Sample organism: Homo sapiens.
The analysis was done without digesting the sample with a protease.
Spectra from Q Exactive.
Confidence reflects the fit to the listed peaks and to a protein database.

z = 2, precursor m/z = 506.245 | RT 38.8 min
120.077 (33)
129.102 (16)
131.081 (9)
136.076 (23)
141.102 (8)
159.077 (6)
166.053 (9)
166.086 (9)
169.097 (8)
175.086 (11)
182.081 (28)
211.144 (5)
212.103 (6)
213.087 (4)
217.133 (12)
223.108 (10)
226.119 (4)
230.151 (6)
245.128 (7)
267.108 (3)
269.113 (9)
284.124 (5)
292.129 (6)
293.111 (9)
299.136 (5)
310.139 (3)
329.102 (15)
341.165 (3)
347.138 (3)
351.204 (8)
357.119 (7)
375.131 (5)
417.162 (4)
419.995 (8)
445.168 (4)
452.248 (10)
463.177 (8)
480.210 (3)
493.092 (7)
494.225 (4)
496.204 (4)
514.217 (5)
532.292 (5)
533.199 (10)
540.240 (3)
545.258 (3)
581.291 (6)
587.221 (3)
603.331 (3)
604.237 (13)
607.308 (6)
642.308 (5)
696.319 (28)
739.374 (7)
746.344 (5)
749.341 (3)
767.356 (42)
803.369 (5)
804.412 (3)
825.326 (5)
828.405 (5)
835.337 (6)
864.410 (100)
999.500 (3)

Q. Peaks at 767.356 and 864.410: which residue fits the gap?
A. Observed 97.054, residue mass 97.053, matched to proline (P).

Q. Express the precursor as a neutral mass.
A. It comes to 1010.475 Da, via (m/z − 1.00728) × 2.

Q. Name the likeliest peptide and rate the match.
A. FPADETKGF, 99%

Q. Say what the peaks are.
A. 166.086 -> y1; 217.133 -> a2; 223.108 -> y2; 245.128 -> b2; 284.124 -> int PAD; 351.204 -> y3; 417.162 -> int ADET; 452.248 -> y4; 514.217 -> int PADET; 581.291 -> y5; 642.308 -> int PADETK; 696.319 -> y6; 749.341 -> y7-H2O; 767.356 -> y7; 864.410 -> y8

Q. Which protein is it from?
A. Glutamine--tRNA ligase (QARS1, P47897), residues 595 to 603.

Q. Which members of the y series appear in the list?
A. y1, y2, y3, y4, y5, y6, y7 and y8.

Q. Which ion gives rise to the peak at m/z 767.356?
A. The peak at m/z 767.356 is y7: the last 7 residues (ADETKGF), charge 1+.